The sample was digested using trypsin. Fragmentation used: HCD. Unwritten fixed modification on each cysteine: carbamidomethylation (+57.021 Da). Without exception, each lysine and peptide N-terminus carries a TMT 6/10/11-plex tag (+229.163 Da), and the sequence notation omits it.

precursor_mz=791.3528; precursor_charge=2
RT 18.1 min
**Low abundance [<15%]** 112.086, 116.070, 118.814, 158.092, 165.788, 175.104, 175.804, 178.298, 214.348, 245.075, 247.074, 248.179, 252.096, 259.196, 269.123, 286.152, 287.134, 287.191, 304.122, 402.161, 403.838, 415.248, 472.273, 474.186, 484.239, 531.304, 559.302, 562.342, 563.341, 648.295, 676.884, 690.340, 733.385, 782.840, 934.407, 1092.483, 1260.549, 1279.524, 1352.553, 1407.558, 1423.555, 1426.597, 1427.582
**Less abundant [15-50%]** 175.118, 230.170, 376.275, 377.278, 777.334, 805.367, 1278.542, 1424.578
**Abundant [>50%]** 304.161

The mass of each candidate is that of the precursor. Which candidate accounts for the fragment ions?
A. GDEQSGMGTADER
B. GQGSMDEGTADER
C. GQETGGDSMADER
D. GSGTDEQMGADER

(B)

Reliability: confident, 99%
Interpreted peaks: 112.086 [R-NH3 immonium], 158.092 [y1-NH3+], 175.118 [y1+], 230.170 [whole tag], 245.075 [internal-DE], 247.074 [internal-MD], 259.196 [a1+], 286.152 [y2-H2O+], 287.134 [y2-NH3+], 287.191 [b1+], 304.161 [y2+], 402.161 [y3-NH3+], 415.248 [b2+], 472.273 [b3+], 531.304 [a4+], 559.302 [b4+], 648.295 [y6+], 690.340 [b5+], 777.334 [y7+], 782.840 [p-NH3++], 805.367 [b6+], 934.407 [b7+], 1092.483 [b9+], 1278.542 [b11+]